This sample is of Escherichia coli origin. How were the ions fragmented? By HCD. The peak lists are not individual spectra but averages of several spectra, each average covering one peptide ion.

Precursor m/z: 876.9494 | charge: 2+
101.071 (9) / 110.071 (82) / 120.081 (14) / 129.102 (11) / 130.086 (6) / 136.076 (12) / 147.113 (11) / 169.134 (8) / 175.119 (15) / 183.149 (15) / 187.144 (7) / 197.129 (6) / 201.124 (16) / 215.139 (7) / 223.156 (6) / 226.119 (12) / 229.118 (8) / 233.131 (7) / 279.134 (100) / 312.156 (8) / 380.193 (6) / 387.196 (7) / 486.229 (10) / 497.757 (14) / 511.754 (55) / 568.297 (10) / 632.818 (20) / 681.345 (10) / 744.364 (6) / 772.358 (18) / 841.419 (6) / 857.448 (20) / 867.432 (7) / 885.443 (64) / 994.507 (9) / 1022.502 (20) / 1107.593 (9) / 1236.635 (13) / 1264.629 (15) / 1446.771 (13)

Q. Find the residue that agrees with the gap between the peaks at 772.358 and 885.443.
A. With a residue mass of 113.084, leucine or isoleucine (L/I) matches the gap of 113.085.

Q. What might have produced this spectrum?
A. VRDDANTLHIEPLPY (99%)

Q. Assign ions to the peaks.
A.
- imm H, 110.071
- imm Y, 136.076
- internal-TL-CO, 187.144
- internal-TL-H2O, 197.129
- internal-TL, 215.139
- y2, 279.134
- internal-HIE, 380.193
- b4, 486.229
- b9^2, 511.754
- b10^2, 568.297
- b11^2, 632.818
- b12^2, 681.345
- a7, 744.364
- b7, 772.358
- a8, 857.448
- b8-H2O, 867.432
- b8, 885.443
- a9, 994.507
- b9, 1022.502
- a11, 1236.635
- b11, 1264.629

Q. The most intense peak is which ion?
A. m/z 279.134 is y2: the last 2 residues (PY), charge 1+.

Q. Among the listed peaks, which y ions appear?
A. y2.